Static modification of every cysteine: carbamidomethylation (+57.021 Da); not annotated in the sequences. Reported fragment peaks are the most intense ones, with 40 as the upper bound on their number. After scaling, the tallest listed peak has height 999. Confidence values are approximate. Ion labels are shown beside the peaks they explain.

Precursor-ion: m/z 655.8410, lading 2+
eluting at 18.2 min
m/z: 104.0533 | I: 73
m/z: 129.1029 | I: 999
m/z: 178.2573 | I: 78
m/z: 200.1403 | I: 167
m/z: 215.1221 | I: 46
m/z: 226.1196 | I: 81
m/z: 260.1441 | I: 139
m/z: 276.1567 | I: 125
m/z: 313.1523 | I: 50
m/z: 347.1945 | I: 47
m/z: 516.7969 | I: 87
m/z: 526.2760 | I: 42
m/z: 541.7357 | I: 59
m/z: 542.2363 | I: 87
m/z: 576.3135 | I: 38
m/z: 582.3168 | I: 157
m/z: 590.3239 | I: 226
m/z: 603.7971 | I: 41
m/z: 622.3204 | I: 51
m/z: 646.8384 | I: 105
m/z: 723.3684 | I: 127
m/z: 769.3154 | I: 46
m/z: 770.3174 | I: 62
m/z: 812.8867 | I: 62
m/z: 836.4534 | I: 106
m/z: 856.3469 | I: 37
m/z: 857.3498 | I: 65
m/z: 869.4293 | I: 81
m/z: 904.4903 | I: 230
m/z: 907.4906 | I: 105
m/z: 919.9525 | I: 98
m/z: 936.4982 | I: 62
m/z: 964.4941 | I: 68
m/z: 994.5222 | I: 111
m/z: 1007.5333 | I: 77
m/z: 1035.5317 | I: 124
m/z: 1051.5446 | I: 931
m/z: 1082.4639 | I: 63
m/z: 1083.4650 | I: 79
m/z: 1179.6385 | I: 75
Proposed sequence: no peptide assigned
Precursor neutral mass: 1309.667 Da

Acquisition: The sample under study is from Homo sapiens. The study examines how ACAD10 and ACAD11 metabolize 4-hydroxy fatty acids and how ACAD10 is internally cleaved during maturation. This dataset contains proteomic analysis of HA-tagged ACAD10 pulled down from HepG2 cells, used to map the internal cleavage site of ACAD10 by searching with trypsin or GluC (semi-specific) digestion settings. Experimental condition: material: cell lysate affinity pull-down; extract: anti-HA pull-down. For digestion, Glu-C was used. For these measurements the instrument was Orbitrap Fusion Lumos and fragmentation was done by HCD.